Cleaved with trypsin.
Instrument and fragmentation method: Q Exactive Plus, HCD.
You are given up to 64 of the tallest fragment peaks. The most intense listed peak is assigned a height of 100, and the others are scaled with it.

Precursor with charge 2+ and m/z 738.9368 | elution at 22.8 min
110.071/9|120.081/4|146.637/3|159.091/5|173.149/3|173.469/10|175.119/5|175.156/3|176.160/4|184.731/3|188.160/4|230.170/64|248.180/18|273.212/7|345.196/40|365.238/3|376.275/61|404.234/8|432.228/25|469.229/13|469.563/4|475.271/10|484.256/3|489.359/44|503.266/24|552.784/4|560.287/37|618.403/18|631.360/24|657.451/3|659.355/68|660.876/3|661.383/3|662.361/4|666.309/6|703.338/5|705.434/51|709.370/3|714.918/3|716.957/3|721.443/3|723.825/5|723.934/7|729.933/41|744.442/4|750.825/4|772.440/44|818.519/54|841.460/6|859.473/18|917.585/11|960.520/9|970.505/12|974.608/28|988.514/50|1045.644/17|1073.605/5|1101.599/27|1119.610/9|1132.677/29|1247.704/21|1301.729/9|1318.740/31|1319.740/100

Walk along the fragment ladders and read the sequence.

The precursor's neutral mass is 1475.859 Da, given m/z 738.9368 and charge 2+.

y series read C-terminus first; origin at water plus a proton (19.018):
y1 376.275: +357.257 = K(+229.16)
y2 489.359: +113.084 = L/I
y3 618.403: +129.044 = E
y4 705.434: +87.031 = S
y5 818.519: +113.085 = L/I
y6 917.585: +99.066 = V
y7 974.608: +57.023 = G
y8 1045.644: +71.036 = A
y9 1132.677: +87.033 = S
What remains between the final y ion and the whole peptide (MH+)? 344.19 = tentatively D, after taking off the terminal +229.16

b series, reading in from the N-terminus, initial value a proton (1.007):
b1 345.196: +344.189 = tentatively D, after taking off the terminal +229.16
b2 432.228: +87.032 = S
b3 503.266: +71.038 = A
b4 560.287: +57.021 = G
b5 659.355: +99.068 = V
b6 772.440: +113.085 = L/I
b7 859.473: +87.033 = S
b8 988.514: +129.041 = E
b9 1101.599: +113.085 = L/I
Step from the final b ion to the whole peptide (MH+ - H2O): 357.26 = K(+229.16)

The steps fix <344.189>SAGVLSELK[+229.1629], where a mass stands for residues that they leave open. L stands for leucine or isoleucine, which have the same mass.

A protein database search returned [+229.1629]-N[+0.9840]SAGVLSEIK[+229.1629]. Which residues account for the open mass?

344.189: [+229.1629]-N[+0.9840], 344.190 by calculation
The peptide's calculated mass is 1475.860 Da.

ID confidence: very high
Peak annotations: tag ion at 230.17; b_1 at 345.20; y_1 at 376.28; a_2 at 404.23; b_2 at 432.23; a_3 at 475.27; y_2 at 489.36; b_3 at 503.27; b_4 at 560.29; y_3 at 618.40; a_5 at 631.36; b_5 at 659.36; y_4 at 705.43; precursor-H2O++ at 729.93; a_6 at 744.44; b_6 at 772.44; y_5 at 818.52; b_7-H2O at 841.46; b_7 at 859.47; y_6 at 917.59; a_8 at 960.52; b_8-H2O at 970.51; y_7 at 974.61; b_8 at 988.51; y_8 at 1045.64; a_9 at 1073.61; b_9 at 1101.60; y_9 at 1132.68